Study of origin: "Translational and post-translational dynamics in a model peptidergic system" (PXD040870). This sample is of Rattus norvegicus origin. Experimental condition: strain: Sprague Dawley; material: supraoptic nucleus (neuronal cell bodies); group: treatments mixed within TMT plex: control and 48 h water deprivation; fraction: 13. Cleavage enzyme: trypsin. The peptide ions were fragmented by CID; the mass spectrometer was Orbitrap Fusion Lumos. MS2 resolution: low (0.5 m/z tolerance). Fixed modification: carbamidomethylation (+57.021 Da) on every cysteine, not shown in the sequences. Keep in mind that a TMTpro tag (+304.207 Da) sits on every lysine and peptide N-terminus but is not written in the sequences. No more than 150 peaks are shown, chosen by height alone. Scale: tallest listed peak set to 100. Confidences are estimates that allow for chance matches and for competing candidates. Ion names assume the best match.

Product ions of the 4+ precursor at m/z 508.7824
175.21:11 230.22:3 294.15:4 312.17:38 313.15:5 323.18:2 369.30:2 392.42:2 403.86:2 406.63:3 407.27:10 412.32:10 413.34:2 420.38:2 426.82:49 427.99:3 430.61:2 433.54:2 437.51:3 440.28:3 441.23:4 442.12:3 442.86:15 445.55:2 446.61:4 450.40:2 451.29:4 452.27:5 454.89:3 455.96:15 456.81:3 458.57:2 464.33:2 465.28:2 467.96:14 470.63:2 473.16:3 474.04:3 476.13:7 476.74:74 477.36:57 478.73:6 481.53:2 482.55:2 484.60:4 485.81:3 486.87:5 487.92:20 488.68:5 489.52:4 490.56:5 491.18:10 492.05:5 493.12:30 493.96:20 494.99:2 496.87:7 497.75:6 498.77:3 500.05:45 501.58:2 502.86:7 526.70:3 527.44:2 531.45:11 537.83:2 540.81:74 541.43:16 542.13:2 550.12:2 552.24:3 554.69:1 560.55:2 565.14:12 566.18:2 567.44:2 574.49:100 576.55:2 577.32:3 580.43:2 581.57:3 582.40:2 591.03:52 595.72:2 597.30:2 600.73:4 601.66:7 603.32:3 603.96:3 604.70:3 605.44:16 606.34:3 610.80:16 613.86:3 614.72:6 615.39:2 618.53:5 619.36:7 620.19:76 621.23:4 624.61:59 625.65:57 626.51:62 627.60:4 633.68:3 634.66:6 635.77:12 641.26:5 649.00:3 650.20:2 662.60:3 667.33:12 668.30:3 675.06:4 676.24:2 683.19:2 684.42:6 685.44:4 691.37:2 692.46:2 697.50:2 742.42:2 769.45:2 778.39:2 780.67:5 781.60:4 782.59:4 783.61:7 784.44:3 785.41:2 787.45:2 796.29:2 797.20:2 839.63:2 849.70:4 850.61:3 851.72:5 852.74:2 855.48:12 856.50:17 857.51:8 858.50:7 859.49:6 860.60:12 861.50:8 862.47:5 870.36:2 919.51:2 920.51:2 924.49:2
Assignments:
| m/z | ion |
|---|---|
| 175.21 | y1 |
| 312.17 | y2 |
| 412.32 | y6++ |
| 426.82 | b2++ |
| 441.23 | y3 |
| 455.96 | b6+++ |
| 476.74 | y7++ |
| 531.45 | b8+++ |
| 540.81 | b4++ |
| 541.43 | y8++ |
| 574.49 | b9+++ |
| 591.03 | y9++ |
| 605.44 | b5++ |
| 620.19 | b10+++ |
| 667.33 | y5 |
| 668.30 | y5 isotope |
Top candidate: KDVEERPEEHR
Confidence: 99%
Mods: only the fixed ones | Elemental formula: C74[13C]14H144N22[15N]4O28 | Theoretical neutral mass: 2031.0994 Da | Matched intensity: 40% | Species: Rattus norvegicus | Measured neutral mass: 2031.100 Da | Residues whose order the peaks leave open: K1-D2, P7-E8